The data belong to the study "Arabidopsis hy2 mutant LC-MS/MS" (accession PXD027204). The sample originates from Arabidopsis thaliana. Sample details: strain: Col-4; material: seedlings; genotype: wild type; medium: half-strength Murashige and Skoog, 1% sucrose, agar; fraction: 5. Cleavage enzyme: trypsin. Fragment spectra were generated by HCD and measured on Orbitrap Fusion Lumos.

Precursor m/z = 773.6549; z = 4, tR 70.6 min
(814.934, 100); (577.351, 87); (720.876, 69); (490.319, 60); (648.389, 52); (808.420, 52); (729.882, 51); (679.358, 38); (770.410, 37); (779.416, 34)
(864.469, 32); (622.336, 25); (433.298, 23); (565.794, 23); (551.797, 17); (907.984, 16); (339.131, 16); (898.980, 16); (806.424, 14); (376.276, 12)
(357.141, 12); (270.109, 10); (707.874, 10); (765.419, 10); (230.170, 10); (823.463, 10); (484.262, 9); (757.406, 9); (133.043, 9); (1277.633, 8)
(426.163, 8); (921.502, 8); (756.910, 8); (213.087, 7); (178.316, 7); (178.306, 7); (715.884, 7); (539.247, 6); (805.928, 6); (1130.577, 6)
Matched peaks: 376.28 is y1+ +K[TMT6plex], 433.30 is y2+ +G, 490.32 is y3+ +G, 577.35 is y4+ +S, 648.39 is y5+ +A, 808.42 is y6+ +C[Carbamidomethyl], 921.50 is y7+ +L, 1277.63 is y11+, 823.46 is b6+, 484.26 is b8++ +SG, 1130.58 is b9+ +Y, 565.79 is b9++, 622.34 is b10++ +L, 679.36 is b11++ +N, 729.88 is b12++ +T, 779.42 is b13++ +V, 814.93 is b14++ +A, 864.47 is b15++ +V, 907.98 is b16++ +S, 720.88 is b12-H2O++, 770.41 is b13-H2O++, 805.93 is b14-H2O++, 898.98 is b16-H2O++, 213.09 is int. PD, 270.11 is int. PDG, 357.14 is int. SPDG, 133.04 is immonium C(cam), 230.17 is whole tag
What it could be: {"[TMT6plex]-NTLAGHSGYLNTVAVSPDGSLC[Carbamidomethyl]ASGGK[TMT6plex]": "confident"}
Modified residues: a TMT 6/10/11-plex tag on the N-terminus, carbamidomethylation on C22 and a TMT 6/10/11-plex tag on K27
Formula: C126[13C]8H217N35[15N]2O44S
Bond coverage: 17 of 26
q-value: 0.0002